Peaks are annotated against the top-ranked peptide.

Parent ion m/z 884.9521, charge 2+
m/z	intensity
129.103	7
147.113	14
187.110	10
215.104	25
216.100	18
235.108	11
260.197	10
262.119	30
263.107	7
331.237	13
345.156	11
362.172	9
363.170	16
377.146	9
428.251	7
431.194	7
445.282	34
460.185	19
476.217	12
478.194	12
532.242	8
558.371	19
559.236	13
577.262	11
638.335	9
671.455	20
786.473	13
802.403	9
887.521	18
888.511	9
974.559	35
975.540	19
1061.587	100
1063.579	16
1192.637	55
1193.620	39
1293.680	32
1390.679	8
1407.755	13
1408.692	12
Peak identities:
  147.113 y1 +K
  260.197 y2 +L
  331.237 y3 +A
  445.282 y4 +N
  558.371 y5 +L
  671.455 y6 +L
  786.473 y7 +D
  887.521 y8 +T
  974.559 y9 +S
  1061.587 y10 +S
  1192.637 y11 +M
  1293.680 y12 +T
  215.104 b2 +VD
  362.172 b3 +F
  476.217 b4 +N
  577.262 b5 +T
  129.103 y1-H2O
  428.251 y4-NH3
  638.335 y12-H2O(2+)
  1390.679 y13-NH3
  187.110 a2
  216.100 internal NT
  262.119 internal FN
  345.156 internal FNT-H2O
  363.170 internal FNT
  377.146 internal DFN
  478.194 internal DFNT
Sequences that fit:
1) VDFNTMSSTDLLNALK (confidence 99%)
Modified residues: none; Elemental formula: C76H125N19O27S; Matched intensity: 75%; Bond coverage: 14 of 15; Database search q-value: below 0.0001; Residues the ladder does not order: V1-D2

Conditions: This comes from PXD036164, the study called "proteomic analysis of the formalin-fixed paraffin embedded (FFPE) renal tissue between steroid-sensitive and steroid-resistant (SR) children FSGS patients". Source species: Homo sapiens. The sample: material: kidney biopsy, formalin-fixed paraffin-embedded; clinical group: focal segmental glomerulosclerosis (children). Peptides were generated by digestion with trypsin. Recorded with HCD fragmentation (instrument: Q Exactive HF).